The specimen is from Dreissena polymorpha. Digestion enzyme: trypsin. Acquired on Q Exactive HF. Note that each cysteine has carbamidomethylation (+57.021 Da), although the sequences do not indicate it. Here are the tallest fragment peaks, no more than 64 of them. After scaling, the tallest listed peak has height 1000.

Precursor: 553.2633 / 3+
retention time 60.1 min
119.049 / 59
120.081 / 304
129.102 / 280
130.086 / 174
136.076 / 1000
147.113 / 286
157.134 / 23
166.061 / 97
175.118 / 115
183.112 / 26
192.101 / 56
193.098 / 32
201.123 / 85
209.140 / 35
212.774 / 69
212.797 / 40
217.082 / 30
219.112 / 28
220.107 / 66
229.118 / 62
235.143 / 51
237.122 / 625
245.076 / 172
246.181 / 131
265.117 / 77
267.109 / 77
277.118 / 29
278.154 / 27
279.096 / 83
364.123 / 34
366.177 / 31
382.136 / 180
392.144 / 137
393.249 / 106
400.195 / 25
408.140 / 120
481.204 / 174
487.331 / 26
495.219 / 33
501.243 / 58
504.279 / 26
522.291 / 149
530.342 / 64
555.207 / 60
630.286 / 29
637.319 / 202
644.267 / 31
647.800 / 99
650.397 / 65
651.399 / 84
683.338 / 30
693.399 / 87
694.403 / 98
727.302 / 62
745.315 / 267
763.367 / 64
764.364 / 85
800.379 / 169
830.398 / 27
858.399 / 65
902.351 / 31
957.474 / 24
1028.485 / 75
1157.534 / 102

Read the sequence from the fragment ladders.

The precursor sits at m/z 553.2633 with charge 3+, so the neutral mass is 1656.768 Da.

y ladder from the C-terminus, baseline water + proton = 19.018:
y1 147.113: +128.095 = K
y2 246.181: +99.068 = V
y3 393.249: +147.068 = F
y4 522.291: +129.042 = E
y5 637.319: +115.028 = D
y6 800.379: +163.060 = Y
y8 1028.485: +228.106 = possibly D + L/I, or E + V, or M + P
y9 1157.534: +129.049 = E
From the last y ion to the whole peptide (MH+): 500.24 = residues left unassigned

In the b series, reading runs from the N-terminus and begins at a proton (1.007):
b2 265.117: +264.110 = possibly T + Y
b4 501.243: +236.126 = possibly H + V
b5 630.286: +129.043 = E
b6 745.315: +115.029 = D
b7 858.399: +113.084 = L/I

Combined: (264.110 Da)(236.126 Da)EDLYDEFVK. These steps give only the mass of each gap. L is written for L/I.

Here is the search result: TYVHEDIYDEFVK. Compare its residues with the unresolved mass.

264.110: TY, 264.111 by calculation
236.126: VH, 236.127 by calculation
Its calculated mass is 1656.767 Da, and the precursor gives 1656.768.

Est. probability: 99%
Peak identities:
mz,ion
136.08,imm(Y)
237.12,a_2
120.08,imm(F)
147.11,y_1
129.10,y_1-H2O
745.32,b_6
637.32,y_5
382.14,internal HED
481.20,internal VHED
130.09,y_1-NH3
245.08,internal ED
800.38,y_6
522.29,y_4
392.14,internal DEF
246.18,y_2
408.14,internal YDE
393.25,y_3
1157.53,y_9
647.80,y_10++
201.12,internal DI-CO
279.10,internal YD
265.12,b_2
267.11,internal HE
1028.49,y_8
858.40,b_7
727.30,b_6-H2O
229.12,internal DI
555.21,internal YDEF
501.24,b_4
364.12,internal HED-H2O
495.22,internal HEDI
366.18,internal VHE
217.08,internal ED-CO
277.12,internal EF
630.29,b_5
830.40,a_7
504.28,y_4-H2O
400.20,internal YVH